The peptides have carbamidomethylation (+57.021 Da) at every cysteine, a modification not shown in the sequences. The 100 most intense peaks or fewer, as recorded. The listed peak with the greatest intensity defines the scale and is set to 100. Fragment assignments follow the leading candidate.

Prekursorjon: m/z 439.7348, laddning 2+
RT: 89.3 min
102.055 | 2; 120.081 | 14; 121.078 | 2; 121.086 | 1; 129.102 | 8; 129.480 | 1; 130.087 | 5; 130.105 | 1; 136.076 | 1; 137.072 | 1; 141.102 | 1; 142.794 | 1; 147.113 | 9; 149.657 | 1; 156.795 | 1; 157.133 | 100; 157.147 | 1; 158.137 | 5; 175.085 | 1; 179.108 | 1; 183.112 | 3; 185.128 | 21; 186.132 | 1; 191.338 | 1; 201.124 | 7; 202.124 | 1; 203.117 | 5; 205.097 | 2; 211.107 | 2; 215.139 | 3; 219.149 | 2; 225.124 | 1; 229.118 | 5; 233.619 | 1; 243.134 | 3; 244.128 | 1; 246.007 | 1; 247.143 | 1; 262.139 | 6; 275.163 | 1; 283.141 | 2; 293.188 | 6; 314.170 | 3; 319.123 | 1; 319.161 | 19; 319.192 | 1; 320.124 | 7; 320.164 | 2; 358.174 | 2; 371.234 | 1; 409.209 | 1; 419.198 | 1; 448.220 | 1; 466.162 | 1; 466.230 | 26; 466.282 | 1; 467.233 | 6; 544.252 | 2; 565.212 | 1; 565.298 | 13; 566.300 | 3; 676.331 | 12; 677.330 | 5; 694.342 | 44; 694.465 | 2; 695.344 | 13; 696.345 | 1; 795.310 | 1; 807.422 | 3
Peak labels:
mz,ion
157.13,a2
694.34,y6
466.23,y4
185.13,b2
319.16,y3
120.08,immonium F
695.34,y6 iso1
565.30,y5
676.33,y6-H2O
147.11,y1
129.10,y1-H2O
320.12,int(FGD)
201.12,int(EV-CO)
262.14,y2
467.23,y4 iso1
158.14,a2 iso1
229.12,int(EV)
130.09,y1-NH3
677.33,y6-H2O iso1
314.17,b3
807.42,y7
566.30,y5 iso1
243.13,int(IE)
215.14,int(IE-CO)
211.11,int(EV-H2O)
320.16,y3 iso1
219.15,int(VF-CO)
205.10,int(FG)
102.06,immonium E
244.13,y2-H2O
233.62,y4++
696.35,y6 iso2
448.22,y4-H2O
247.14,int(VF)
202.12,int(EV-CO) iso1
186.13,b2 iso1
121.09,immonium F iso1
130.11,y1-H2O iso1
225.12,int(IE-H2O)
Possible sequences:
1. AIEVFGDK (prob. 99%)
Mods: none
Elemental formula: C40H63N9O13
Mass error: +0.6 ppm
Explained intensity: 89%
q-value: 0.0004
From protein: Uncharacterized protein (LOC112290072, A0A2K1L8U0)
Precursor neutral mass: 877.455 Da

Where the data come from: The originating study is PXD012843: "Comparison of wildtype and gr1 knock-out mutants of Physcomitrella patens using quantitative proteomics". The origin of the sample is Physcomitrium patens. Conditions of this sample: material: protonema; treatment: low light; mixed genotypes: wild type background (plastid roGFP2 sensor line) and gr1 knockout. The protease used was trypsin. Data were collected with HCD fragmentation on Q Exactive.